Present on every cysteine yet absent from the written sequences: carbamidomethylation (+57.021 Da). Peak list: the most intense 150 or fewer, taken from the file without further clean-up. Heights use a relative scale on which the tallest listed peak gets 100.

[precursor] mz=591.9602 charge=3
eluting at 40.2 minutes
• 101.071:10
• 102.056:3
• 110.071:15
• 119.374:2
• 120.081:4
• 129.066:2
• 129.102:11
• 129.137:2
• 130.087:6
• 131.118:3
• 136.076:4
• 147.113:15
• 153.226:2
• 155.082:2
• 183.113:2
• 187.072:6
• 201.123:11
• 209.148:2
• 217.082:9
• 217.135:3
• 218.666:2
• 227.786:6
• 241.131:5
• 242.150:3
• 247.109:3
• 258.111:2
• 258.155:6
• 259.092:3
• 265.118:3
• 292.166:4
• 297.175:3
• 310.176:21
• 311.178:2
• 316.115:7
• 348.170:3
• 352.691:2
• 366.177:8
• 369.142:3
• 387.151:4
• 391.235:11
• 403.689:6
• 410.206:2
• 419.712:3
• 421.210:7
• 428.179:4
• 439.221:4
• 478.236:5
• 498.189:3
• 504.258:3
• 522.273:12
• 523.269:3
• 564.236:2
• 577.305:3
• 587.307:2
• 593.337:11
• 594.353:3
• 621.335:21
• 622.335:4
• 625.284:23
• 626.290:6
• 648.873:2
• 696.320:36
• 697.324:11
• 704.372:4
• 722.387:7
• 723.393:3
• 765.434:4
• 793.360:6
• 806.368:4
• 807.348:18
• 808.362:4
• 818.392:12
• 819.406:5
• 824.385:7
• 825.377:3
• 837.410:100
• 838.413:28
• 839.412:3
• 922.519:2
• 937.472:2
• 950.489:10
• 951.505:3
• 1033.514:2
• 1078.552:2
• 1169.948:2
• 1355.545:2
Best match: TRYTVTDLQAGEEYK 0.99
Intensity explained: 77%
Bond coverage: 11 of 14
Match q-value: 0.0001
From protein: Titin (Ttn, A2ASS6)
Location: 30100-30114
Organism: Mus musculus
Peak assignments: [(147.113, "y1"), (310.176, "y2"), (439.221, "y3"), (625.284, "y5"), (696.320, "y6"), (824.385, "y7"), (937.472, "y8"), (258.155, "b2"), (522.273, "b4"), (621.335, "b5"), (722.387, "b6"), (837.410, "b7"), (950.489, "b8"), (1078.552, "b9"), (129.102, "y1-H2O"), (130.087, "y1-NH3"), (292.166, "y2-H2O"), (421.210, "y3-H2O"), (806.368, "y7-H2O"), (807.348, "y7-NH3"), (403.689, "y7-H2O^2"), (241.131, "b2-NH3"), (504.258, "b4-H2O"), (704.372, "b6-H2O"), (352.691, "b6-H2O^2"), (819.406, "b7-H2O"), (410.206, "b7-H2O^2"), (593.337, "a5"), (129.066, "int. AG"), (183.113, "int. TV-H2O"), (187.072, "int. GE"), (201.123, "int. TV"), (217.082, "int. TD"), (242.150, "int. LQ"), (247.109, "int. YT-H2O"), (258.111, "int. AGE"), (259.092, "int. EE"), (265.118, "int. YT"), (316.115, "int. GEE"), (387.151, "int. AGEE"), (101.071, "Imm-Q"), (102.056, "Imm-E"), (136.076, "Imm-Y"), (311.178, "y2 iso1"), (622.335, "b5 iso1"), (626.290, "y5 iso1"), (697.324, "y6 iso1"), (723.393, "b6 iso1"), (838.413, "b7 iso1"), (839.412, "b7 iso2")]

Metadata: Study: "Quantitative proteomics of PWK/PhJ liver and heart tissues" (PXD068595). Taxonomy: Mus musculus. Sample conditions: strain: PWK/PhJ; material: heart. The proteins underwent trypsin digestion. The instrument in this experiment was Orbitrap Exploris 480; ions were fragmented by HCD.